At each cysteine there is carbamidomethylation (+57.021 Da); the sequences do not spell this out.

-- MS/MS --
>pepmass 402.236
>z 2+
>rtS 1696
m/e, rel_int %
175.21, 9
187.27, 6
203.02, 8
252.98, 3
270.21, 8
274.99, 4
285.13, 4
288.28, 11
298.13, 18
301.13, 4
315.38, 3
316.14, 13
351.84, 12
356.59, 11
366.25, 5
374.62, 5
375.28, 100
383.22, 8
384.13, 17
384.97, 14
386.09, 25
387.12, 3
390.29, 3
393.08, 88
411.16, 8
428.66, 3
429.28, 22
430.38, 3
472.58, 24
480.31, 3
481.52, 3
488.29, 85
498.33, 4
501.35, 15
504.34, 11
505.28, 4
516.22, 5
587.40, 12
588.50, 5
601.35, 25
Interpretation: DSLISIR
Probability correct: 99%
Alternative assignments: none close
Intensity explained: 66% | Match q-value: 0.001 | Species: Mus musculus | Precursor neutral mass: 802.457 Da
Annotation: 175.21 -> y1 | 203.02 -> b2 | 270.21 -> y2-H2O | 288.28 -> y2 | 298.13 -> b3-H2O | 316.14 -> b3 | 375.28 -> y3 | 393.08 -> precursor-H2O²⁺ | 411.16 -> b4-H2O | 429.28 -> b4 | 430.38 -> b4 iso1 | 488.29 -> y4 | 498.33 -> b5-H2O | 516.22 -> b5 | 601.35 -> y5

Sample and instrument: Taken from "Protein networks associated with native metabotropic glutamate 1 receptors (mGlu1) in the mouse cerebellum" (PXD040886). Source species: Mus musculus. The enzyme used for digestion was trypsin. Spectra were acquired by CID fragmentation; the instrument was LTQ Orbitrap. Fragments were measured at unit resolution, so match them within 0.5 m/z.